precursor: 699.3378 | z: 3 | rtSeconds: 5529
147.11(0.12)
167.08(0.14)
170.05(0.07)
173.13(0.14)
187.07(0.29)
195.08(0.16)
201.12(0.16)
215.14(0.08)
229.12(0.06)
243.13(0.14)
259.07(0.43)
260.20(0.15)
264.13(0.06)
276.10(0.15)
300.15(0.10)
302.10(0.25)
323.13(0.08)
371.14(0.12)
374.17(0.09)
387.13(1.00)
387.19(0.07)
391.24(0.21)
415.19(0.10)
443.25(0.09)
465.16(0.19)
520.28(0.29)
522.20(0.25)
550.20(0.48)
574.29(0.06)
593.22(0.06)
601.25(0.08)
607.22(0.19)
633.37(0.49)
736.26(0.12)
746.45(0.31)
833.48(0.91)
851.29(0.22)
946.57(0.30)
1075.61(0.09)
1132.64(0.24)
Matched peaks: 147.11 (y1), 260.20 (y2), 391.24 (y3), 520.28 (y4), 633.37 (y5), 746.45 (y6), 833.48 (y7), 946.57 (y8), 1075.61 (y9), 1132.64 (y10), 259.07 (b2), 387.13 (b3), 550.20 (b4), 607.22 (b5), 736.26 (b6), 851.29 (b7), 195.08 (b2-CH4SO), 323.13 (b3-CH4SO), 522.20 (a4), 173.13 (LS-CO internal), 187.07 (GE internal), 201.12 (LS internal), 215.14 (EL-CO internal), 229.12 (DL internal), 243.13 (EL internal), 276.10 (M(ox)Q internal), 300.15 (LGE internal), 302.10 (GED internal), 374.17 (IEM internal), 387.19 (GELS internal), 415.19 (GEDL internal), 443.25 (ELSL internal), 465.16 (YGED internal)
Proposed sequence: (pyro)-QM(ox)QYGEDLGELSLIEMLK 99%
Modified residues: cyclisation to pyroglutamate on the N-terminus and oxidation on M2
Calculated mass: 2094.9853 Da
Intensity explained: 93%
Cleavages seen: 16 of 17
Precursor neutral mass: 2094.992 Da
Residues whose order the peaks leave open: Q1-M2

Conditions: The material is from Psylliodes chrysocephalus. Sample details: material: whole body, adult females (pool of 4). Digestion: trypsin. For these measurements the instrument was Q Exactive and fragmentation was done by HCD.